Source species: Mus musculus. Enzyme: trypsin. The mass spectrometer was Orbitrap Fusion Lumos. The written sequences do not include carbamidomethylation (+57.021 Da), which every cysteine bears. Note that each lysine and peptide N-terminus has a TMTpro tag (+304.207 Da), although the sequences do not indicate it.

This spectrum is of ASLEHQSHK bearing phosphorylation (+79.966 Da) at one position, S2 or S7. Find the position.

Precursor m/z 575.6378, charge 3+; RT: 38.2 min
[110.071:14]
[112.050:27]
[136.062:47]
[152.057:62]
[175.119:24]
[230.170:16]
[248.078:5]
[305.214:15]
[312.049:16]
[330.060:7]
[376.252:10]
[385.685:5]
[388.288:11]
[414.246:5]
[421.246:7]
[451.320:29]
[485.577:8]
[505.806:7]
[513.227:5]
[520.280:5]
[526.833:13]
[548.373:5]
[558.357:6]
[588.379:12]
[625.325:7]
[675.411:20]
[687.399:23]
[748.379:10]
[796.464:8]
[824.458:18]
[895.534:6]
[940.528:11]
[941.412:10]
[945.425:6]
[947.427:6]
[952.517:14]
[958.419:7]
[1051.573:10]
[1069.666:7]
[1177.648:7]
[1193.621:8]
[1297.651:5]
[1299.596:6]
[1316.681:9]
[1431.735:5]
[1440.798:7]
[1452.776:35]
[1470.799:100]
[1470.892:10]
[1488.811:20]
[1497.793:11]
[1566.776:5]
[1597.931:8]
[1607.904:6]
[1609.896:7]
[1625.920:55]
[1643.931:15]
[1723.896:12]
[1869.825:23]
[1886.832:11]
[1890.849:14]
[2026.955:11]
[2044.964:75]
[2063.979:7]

S2 is the site: AS[+79.9663]LEHQSHK. The site that agrees with y_3 at 675.411 and y_5 at 940.528 is S2 and not S7.

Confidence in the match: 0.99
Assigned peaks:
ion	m/z
y_1	451.320
b_4-H3PO4	687.399
y_3	675.411
b_5-H3PO4	824.458
intact tag	305.214
b_6-H3PO4	952.517
imm(H)	110.071
y_2	588.379
y_5	940.528
b_1	376.252
b_3-H3PO4	558.357
b_7-H3PO4 2+	520.280